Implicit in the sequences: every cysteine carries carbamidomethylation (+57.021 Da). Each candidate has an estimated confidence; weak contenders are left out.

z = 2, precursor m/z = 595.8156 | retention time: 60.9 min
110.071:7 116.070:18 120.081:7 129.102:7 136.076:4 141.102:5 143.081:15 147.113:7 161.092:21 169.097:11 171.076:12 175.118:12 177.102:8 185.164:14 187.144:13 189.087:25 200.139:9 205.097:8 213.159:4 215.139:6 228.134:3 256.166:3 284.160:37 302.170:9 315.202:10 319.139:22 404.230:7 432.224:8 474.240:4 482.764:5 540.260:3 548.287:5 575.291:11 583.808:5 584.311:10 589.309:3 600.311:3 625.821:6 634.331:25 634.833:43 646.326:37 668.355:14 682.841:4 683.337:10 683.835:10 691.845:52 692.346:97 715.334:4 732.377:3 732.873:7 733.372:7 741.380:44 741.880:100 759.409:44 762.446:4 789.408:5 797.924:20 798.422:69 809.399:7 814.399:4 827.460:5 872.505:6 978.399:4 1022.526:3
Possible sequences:
  GFNIIATANNR (confidence 99%)
Mods: none; Chemical formula: C51H83N17O16; Calculated mass: 1189.6204 Da; Intensity explained: 17%; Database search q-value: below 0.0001; Observed mass: 1189.617 Da
Fragment annotation: 175.118 -> y1 +R, 474.240 -> y4 +ANN, 575.291 -> y5 +T, 646.326 -> y6 +A, 759.409 -> y7 +I, 205.097 -> b2 +GF, 319.139 -> b3 +N, 432.224 -> b4 +I, 177.102 -> a2, 404.230 -> a4, 120.081 -> immonium F

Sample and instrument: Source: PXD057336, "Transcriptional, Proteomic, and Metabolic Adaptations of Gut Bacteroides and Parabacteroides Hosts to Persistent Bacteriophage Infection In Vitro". Digestion enzyme: trypsin. Fragmentation by HCD; spectra measured on Orbitrap Exploris 480.